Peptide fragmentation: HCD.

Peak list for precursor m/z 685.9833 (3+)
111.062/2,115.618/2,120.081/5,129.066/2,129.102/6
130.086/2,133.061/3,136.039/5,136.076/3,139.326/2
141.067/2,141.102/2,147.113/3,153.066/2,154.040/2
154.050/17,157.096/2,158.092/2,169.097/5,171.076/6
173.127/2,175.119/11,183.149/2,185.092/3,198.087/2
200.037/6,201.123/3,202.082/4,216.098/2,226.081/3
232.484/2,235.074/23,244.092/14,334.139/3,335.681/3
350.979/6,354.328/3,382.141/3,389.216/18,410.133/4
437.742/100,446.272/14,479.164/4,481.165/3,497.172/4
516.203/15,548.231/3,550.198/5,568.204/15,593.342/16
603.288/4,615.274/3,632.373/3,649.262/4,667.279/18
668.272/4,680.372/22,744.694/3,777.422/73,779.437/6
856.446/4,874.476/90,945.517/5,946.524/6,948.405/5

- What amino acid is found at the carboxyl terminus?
  R (arginine).

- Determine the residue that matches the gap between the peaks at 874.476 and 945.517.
  The spacing of 71.041 matches alanine (A), whose residue mass is 71.037.

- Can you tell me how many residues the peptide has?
  19 amino acid residues.

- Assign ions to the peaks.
  120.081  imm. F
141.102  int. AP-CO
157.096  int. PS-CO
158.092  y1-NH3
169.097  int. AP
171.076  b2-CH4SO
175.119  y1
185.092  int. PS
198.087  int. QS-H2O
202.082  int. SN
216.098  int. QS
235.074  b2
244.092  int. DQ
334.139  int. FDA
382.141  b3
389.216  y7 2+
437.742  y8 2+
446.272  y4
479.164  b4-H2O
497.172  b4
550.198  b5-H2O
568.204  b5
593.342  y5
649.262  b6-H2O
667.279  b6
680.372  y6
777.422  y7
874.476  y8
945.517  y9
946.524  y9 isotope

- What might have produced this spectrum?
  {"SM(ox)FDAVDQSNAPPSFGTLR": "99%"}

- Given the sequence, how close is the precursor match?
  Error -4.2 ppm vs. calculated m/z 685.9862.

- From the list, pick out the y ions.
  y1, y4, y5, y6, y7, y8 and y9.